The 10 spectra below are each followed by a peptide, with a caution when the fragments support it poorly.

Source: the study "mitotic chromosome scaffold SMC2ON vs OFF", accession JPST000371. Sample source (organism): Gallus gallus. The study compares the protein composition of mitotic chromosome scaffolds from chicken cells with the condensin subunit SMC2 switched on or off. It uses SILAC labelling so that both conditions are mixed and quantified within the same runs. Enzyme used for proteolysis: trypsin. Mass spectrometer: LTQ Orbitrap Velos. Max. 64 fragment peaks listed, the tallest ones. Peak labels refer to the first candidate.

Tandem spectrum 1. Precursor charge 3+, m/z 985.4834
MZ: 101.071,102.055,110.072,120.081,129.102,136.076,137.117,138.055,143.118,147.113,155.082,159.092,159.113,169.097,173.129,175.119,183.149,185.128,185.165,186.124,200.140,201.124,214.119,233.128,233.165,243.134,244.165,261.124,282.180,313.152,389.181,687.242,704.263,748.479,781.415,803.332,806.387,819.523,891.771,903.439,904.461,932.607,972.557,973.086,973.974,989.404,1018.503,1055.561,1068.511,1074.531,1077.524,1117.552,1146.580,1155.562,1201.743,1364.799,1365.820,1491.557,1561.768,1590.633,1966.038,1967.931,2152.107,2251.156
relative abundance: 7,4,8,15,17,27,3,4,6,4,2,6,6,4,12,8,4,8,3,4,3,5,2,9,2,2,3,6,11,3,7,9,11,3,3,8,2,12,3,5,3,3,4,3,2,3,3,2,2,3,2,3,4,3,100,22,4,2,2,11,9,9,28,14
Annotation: 185.128 is y1 | 748.479 is y6 | 819.523 is y7 | 932.607 is y8 | 1201.743 is y11 | 1364.799 is y12 | 1966.038 is y18 | 2152.107 is y19 | 2251.156 is y20 | 704.263 is b7 | 803.332 is b8 | 989.404 is b9 | 1491.557 is b14 | 1590.633 is b15 | 687.242 is b7-NH3 | 129.102 is a2 | 169.097 is internal PA | 173.129 is internal SI-CO | 186.124 is internal NV-CO | 201.124 is internal SI | 214.119 is internal NV | 233.128 is internal YP-CO | 261.124 is internal YP | 102.055 is imm E | 136.076 is imm Y | 159.092 is imm W
Best candidate: VGDSC[Carbamidomethyl]NAVWSEDGNVYPATIASINLK[Label:13C(6)15N(2)]R[Label:13C(6)15N(4)]
Probability correct: 90%
Elemental formula: C114[13C]12H198N30[15N]6O43S

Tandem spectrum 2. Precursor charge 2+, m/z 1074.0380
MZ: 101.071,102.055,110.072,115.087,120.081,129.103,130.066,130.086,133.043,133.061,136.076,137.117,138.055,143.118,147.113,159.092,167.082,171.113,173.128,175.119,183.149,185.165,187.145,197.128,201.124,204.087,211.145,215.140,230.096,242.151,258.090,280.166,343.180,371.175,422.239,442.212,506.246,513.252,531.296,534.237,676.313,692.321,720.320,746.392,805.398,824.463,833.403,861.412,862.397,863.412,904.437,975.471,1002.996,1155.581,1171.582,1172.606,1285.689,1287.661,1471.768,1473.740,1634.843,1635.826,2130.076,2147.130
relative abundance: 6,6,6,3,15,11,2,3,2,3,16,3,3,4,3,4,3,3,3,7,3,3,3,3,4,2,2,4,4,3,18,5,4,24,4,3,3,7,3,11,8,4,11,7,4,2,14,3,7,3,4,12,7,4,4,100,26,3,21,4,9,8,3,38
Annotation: 531.296 is y4 | 746.392 is y6 | 861.412 is y7 | 1172.606 is y10 | 1285.689 is y11 | 1471.768 is y12 | 1634.843 is y13 | 1002.996 is y16^2+ | 513.252 is b5 | 676.313 is b6 | 862.397 is b7 | 975.471 is b8 | 137.117 is y1-H2O | 1155.581 is y10-NH3 | 115.087 is a2 | 183.149 is internal LP-CO | 187.145 is internal LT-CO | 197.128 is internal LT-H2O | 211.145 is internal LP | 215.140 is internal LT | 230.096 is internal PC[Carbamidomethyl]-CO | 258.090 is internal PC[Carbamidomethyl] | 371.175 is internal PC[Carbamidomethyl]I | 442.212 is internal APC[Carbamidomethyl]I | 534.237 is internal PC[Carbamidomethyl]IY | 720.320 is internal PC[Carbamidomethyl]IYW | 833.403 is internal PC[Carbamidomethyl]IYWL | 101.071 is imm Q | 120.081 is imm F | 133.043 is imm C(cam) | 136.076 is imm Y | 159.092 is imm W
Best candidate: AAPC[Carbamidomethyl]IYWLPLTDSQFTQK[Label:13C(6)15N(2)]
Probability correct: 90%
Elemental formula: C93[13C]6H147N21[15N]2O28S

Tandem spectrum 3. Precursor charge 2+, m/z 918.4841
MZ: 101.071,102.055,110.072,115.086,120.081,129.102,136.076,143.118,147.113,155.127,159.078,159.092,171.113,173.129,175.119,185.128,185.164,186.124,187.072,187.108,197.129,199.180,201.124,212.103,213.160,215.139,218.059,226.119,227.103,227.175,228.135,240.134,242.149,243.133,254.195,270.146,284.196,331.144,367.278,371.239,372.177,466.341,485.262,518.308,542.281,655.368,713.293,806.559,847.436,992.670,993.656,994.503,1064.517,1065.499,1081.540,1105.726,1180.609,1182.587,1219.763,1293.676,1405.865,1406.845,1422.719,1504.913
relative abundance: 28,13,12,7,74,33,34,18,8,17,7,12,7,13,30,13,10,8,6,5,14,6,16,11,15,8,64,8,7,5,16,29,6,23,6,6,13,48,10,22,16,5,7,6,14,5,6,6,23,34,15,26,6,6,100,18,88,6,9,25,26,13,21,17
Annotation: 175.119 is y1 | 371.239 is y3 | 518.308 is y4 | 847.436 is y7 | 994.503 is y8 | 1081.540 is y9 | 1180.609 is y10 | 1293.676 is y11 | 1422.719 is y12 | 171.113 is b2 | 284.196 is b3 | 542.281 is b5 | 655.368 is b6 | 1064.517 is y9-NH3 | 143.118 is a2 | 185.164 is internal IV-CO | 187.108 is internal VS | 197.129 is internal PV | 199.180 is internal LL-CO | 213.160 is internal IV | 215.139 is internal LE-CO | 227.175 is internal LL | 243.133 is internal LE | 372.177 is internal LEE | 485.262 is internal LLEE | 101.071 is imm Q | 102.055 is imm E | 120.081 is imm F
Best candidate: GLLEEIVSFNSQFPVR as its M+1 isotope
Probability correct: 90%
Elemental formula: C84H131N21O25

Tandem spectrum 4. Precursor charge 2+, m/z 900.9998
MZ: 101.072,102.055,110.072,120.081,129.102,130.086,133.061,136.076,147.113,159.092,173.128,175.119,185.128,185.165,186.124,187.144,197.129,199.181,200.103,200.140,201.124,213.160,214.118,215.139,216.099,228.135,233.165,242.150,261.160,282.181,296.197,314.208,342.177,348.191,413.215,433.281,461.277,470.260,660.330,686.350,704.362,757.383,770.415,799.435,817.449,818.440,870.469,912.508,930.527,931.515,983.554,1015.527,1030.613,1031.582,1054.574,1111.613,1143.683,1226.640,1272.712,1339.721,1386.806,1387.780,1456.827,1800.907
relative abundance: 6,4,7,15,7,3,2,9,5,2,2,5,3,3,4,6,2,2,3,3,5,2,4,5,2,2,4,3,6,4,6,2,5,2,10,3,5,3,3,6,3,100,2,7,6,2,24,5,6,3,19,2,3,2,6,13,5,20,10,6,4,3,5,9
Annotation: 175.119 is y1 | 660.330 is y6 | 757.383 is y7 | 870.469 is y8 | 983.554 is y9 | 1111.613 is y11 | 1226.640 is y12 | 1339.721 is y13 | 201.124 is b2 | 314.208 is b3 | 461.277 is b4 | 817.449 is b8 | 930.527 is b9 | 296.197 is b3-H2O | 799.435 is b8-H2O | 173.128 is a2 | 433.281 is a4 | 185.128 is internal AL | 233.165 is internal LF-CO | 242.150 is internal GAL | 261.160 is internal LF | 348.191 is internal SLF | 102.055 is imm E | 120.081 is imm F
Best candidate: LSLFLDGALLPPTESAR as its M+1 isotope
Probability correct: 99%
Elemental formula: C82H134N20O25

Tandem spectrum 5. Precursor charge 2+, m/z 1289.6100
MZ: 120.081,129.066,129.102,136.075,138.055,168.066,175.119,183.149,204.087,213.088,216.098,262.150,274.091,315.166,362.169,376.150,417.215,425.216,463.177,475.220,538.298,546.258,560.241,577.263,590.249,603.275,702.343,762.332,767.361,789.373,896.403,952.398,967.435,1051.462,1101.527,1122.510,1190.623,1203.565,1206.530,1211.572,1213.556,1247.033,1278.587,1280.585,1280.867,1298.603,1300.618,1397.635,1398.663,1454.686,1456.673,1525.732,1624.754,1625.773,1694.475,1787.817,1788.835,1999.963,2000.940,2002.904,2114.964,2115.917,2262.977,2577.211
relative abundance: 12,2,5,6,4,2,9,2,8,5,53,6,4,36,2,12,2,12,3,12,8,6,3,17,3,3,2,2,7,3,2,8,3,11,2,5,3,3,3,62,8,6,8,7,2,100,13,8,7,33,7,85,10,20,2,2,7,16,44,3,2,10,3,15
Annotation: 175.119 is y1 | 262.150 is y2 | 425.216 is y3 | 538.298 is y4 | 767.361 is y6 | 896.403 is y7 | 967.435 is y8 | 1211.572 is y10 | 1298.603 is y11 | 1454.686 is y13 | 1525.732 is y14 | 1999.963 is y18 | 2114.964 is y19 | 216.098 is b2 | 315.166 is b3 | 577.263 is b5 | 952.398 is b8 | 1051.462 is b9 | 1122.510 is b10 | 1278.587 is b12 | 1280.585 is y11-H2O | 560.241 is b5-NH3 | 129.066 is internal AG | 213.088 is internal DP | 362.169 is internal VFD | 376.150 is internal PDY | 475.220 is internal PDYV | 546.258 is internal PDYVA | 603.275 is internal PDYVAG | 120.081 is imm F | 136.075 is imm Y
Best candidate: TNVFDPDYVAGVSPFAENDIYSR as its M+2 isotope
Probability correct: 99%
Elemental formula: C116H166N28O39

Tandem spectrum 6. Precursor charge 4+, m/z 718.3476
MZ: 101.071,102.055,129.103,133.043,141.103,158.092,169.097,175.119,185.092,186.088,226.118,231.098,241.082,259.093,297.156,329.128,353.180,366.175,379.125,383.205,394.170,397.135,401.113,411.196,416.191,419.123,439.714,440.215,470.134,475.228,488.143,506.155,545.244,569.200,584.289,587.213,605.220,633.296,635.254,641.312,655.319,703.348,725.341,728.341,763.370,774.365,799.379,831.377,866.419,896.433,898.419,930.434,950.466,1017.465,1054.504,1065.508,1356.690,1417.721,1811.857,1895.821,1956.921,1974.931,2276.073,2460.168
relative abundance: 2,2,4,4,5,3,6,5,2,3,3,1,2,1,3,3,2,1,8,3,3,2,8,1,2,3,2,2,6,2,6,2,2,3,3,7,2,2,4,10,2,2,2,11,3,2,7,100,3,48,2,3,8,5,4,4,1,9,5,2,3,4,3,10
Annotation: 175.119 is y1 | 584.289 is y6 | 641.312 is y7 | 728.341 is y8 | 799.379 is y9 | 896.433 is y10 | 1054.504 is y12 | 633.296 is y15^2+ | 725.341 is y17^2+ | 1811.857 is y21 | 703.348 is y24^3+ | 2276.073 is y26 | 2460.168 is y28 | 186.088 is b2 | 411.196 is b5 | 763.370 is b9 | 1974.931 is b23 | 439.714 is y10-H2O^2+ | 440.215 is y10-NH3^2+ | 475.228 is y11-H2O^2+ | 1956.921 is b23-H2O | 158.092 is a2 | 383.205 is a5 | 226.118 is internal AGP | 297.156 is internal PAQ | 353.180 is internal PAPS | 101.071 is imm Q
Best candidate: [Carbamidomethyl]-GAGPAPSPAPAQPGHAPSPGGSAPASGGGSAHR
Probability correct: 30%

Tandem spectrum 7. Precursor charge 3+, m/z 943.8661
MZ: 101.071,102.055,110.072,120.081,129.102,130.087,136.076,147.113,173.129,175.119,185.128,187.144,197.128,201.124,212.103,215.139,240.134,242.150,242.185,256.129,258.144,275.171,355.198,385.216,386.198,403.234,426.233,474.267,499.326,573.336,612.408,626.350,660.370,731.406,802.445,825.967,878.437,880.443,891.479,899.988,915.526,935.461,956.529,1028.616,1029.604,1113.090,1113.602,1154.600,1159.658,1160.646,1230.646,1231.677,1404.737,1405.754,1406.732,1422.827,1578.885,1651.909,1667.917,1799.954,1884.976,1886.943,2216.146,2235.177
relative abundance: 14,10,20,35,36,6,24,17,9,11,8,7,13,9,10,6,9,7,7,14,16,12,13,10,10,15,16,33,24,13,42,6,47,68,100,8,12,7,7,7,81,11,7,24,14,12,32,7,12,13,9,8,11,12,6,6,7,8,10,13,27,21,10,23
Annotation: 147.113 is y1 | 275.171 is y2 | 403.234 is y3 | 474.267 is y4 | 573.336 is y5 | 660.370 is y6 | 731.406 is y7 | 802.445 is y8 | 915.526 is y9 | 1028.616 is y10 | 1159.658 is y11 | 1404.737 is y14 | 242.185 is b2 | 499.326 is b5 | 612.408 is b6 | 1422.827 is b14 | 1667.917 is b17 | 899.988 is b18^2+ | 956.529 is b19^2+ | 129.102 is y1-H2O | 130.087 is y1-NH3 | 258.144 is y2-NH3 | 386.198 is y3-NH3 | 1578.885 is b16-H2O | 825.967 is b17-NH3^2+ | 891.479 is b18-NH3^2+ | 173.129 is internal TV-CO | 185.128 is internal IA | 187.144 is internal TI-CO | 197.128 is internal PV | 201.124 is internal TV | 215.139 is internal TI | 242.150 is internal IQ | 626.350 is internal PVSTIQ | 101.071 is imm Q
Best candidate: IKGTVLPVSTIQNASSAMLIAASVAQQK as its M+3 isotope
Probability correct: 99%
Elemental formula: C123H216N34O39S

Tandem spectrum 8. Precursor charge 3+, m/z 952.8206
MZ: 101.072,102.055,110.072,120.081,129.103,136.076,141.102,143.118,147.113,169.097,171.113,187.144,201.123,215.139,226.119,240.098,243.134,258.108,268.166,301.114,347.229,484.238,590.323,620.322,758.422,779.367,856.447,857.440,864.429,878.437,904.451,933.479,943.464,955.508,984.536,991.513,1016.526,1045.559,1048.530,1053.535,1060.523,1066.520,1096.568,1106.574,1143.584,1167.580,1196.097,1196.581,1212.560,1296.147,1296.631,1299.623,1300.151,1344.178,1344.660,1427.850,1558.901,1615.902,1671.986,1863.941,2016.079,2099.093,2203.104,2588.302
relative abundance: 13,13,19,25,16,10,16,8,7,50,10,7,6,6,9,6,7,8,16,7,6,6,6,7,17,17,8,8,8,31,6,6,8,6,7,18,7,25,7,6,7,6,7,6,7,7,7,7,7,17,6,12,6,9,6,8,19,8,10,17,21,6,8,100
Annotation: 147.113 is y1 | 347.229 is y3 | 2588.302 is y23 | 1344.178 is y24^2+ | 169.097 is b2 | 268.166 is b3 | 129.103 is y1-H2O | 141.102 is a2 | 484.238 is internal PTGEV | 102.055 is imm E | 120.081 is imm F | 136.076 is imm Y
Best candidate: APVPTGEVYFVESFDKGTLDGWILSK as its M+1 isotope
Probability correct: 60%

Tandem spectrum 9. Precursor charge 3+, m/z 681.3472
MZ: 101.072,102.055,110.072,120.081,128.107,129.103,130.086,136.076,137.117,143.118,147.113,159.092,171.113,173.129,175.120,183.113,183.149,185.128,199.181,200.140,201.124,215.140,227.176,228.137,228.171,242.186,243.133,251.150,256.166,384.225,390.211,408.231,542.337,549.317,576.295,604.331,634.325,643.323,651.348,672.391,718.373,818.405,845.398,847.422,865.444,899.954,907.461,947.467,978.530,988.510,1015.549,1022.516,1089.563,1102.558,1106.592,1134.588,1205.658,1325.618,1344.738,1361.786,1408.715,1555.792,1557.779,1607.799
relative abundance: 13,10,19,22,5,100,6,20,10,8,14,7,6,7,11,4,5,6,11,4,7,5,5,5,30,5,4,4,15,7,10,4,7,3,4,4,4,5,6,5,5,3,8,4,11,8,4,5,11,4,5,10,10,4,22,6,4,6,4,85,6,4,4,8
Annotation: 147.113 is y1 | 408.231 is y3 | 651.348 is y5 | 1022.516 is y8 | 643.323 is y16^3+ | 242.186 is b2 | 129.103 is y1-H2O | 130.086 is y1-NH3 | 634.325 is y5-NH3 | 101.072 is imm Q | 102.055 is imm E | 120.081 is imm F | 136.076 is imm Y
Best candidate: IKNN[Deamidated]GYQSIEELKDNFK as its M+1 isotope
Probability correct: 50%
Competing matches: IKN[Deamidated]NGYQSIEELKDNFK as its M+1 isotope (prob. 10%)

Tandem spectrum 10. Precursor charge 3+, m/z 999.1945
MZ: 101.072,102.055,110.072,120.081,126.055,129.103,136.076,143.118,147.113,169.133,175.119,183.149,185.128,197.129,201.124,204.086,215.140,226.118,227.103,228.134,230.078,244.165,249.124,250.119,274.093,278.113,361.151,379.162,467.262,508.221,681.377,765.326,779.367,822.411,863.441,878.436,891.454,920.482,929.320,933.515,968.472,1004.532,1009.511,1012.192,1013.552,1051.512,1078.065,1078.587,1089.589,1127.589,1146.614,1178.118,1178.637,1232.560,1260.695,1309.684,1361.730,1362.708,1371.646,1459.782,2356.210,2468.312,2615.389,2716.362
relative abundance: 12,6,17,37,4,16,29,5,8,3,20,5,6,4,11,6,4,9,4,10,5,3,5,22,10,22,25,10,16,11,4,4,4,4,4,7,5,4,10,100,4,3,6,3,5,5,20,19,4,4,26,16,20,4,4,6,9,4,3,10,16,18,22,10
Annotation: 175.119 is y1 | 933.515 is y8 | 467.262 is y8^2+ | 1089.589 is y10 | 1146.614 is y11 | 1004.532 is y19^2+ | 1078.065 is y20^2+ | 1127.589 is y21^2+ | 1178.118 is y22^2+ | 2468.312 is y23 | 2615.389 is y24 | 278.113 is b2 | 379.162 is b3 | 361.151 is b3-H2O | 508.221 is b4-H2O | 822.411 is b7-NH3 | 968.472 is b8-H2O | 250.119 is a2 | 169.133 is internal VP-CO | 197.129 is internal VP | 201.124 is internal TV | 228.134 is internal NL | 101.072 is imm Q | 110.072 is imm H | 120.081 is imm F | 136.076 is imm Y
Best candidate: NYTFLTVFGNLHQAQLGGVPGTYQLVR as its M+2 isotope
Probability correct: 90%
Elemental formula: C138H209N37O38